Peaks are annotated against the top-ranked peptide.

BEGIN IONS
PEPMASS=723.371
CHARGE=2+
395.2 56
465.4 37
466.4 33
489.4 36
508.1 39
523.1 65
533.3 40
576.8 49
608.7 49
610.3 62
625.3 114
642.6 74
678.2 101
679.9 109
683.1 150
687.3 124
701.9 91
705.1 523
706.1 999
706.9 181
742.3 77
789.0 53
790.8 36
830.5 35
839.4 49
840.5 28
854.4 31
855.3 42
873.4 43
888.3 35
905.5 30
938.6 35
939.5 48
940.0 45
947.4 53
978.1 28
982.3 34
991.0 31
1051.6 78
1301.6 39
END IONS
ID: no confident match

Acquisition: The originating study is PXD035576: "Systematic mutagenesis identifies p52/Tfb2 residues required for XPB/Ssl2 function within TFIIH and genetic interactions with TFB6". organism=Saccharomyces cerevisiae. Conditions of this sample: material: Rad3-protein A immunoprecipitate (TFIIH) from whole-cell extract; medium: CSM minus leucine; extract: IgG pull-down, TEV elution, trypsin digest. Proteolytic enzyme: trypsin. Instrument: Orbitrap Eclipse. Low-resolution MS/MS; allow 0.5 m/z on fragment masses.